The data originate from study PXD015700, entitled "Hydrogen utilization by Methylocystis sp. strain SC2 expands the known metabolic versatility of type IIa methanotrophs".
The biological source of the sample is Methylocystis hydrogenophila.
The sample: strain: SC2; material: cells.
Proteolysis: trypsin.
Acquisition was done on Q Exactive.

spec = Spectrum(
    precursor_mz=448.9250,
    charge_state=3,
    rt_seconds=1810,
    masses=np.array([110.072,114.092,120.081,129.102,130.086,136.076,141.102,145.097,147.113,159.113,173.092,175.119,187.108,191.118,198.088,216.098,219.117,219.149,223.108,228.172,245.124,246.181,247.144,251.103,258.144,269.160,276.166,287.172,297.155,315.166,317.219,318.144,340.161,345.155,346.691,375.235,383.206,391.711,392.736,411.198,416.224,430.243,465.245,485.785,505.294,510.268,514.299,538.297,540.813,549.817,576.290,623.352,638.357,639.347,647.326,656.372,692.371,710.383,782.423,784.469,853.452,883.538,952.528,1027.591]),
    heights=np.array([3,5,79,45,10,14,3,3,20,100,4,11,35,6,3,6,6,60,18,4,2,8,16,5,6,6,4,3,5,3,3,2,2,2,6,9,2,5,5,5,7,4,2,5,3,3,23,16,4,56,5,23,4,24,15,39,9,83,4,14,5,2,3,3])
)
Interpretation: VFAGSVKPNQAVK
How sure: 99%
Molecular formula: C61H101N17O17
Theoretical neutral mass: 1343.7561 Da
Error: -2.2 ppm
Backbone bonds with an ion: 10 of 12
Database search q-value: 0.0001
Observed mass: 1343.753 Da
Order taken from the database: P8-Q10
What each peak is:
120.08,imm F
129.10,y(1)-H2O
130.09,y(1)-NH3
147.11,y(1)
159.11,y(3)(2+)
187.11,SV internal
198.09,AGS-H2O internal
216.10,AGS internal
219.15,a(2)
228.17,y(2)-H2O
246.18,y(2)
247.14,b(2)
315.17,AGSV internal
317.22,y(3)
340.16,PNQ internal
392.74,y(7)(2+)
411.20,PNQA internal
485.79,y(9)(2+)
505.29,y(10)-H2O(2+)
510.27,PNQAV internal
514.30,y(10)(2+)
540.81,y(11)-H2O(2+)
549.82,y(11)(2+)
623.35,y(12)(2+)
639.35,y(6)-NH3
656.37,y(6)
784.47,y(7)
883.54,y(8)
1027.59,y(10)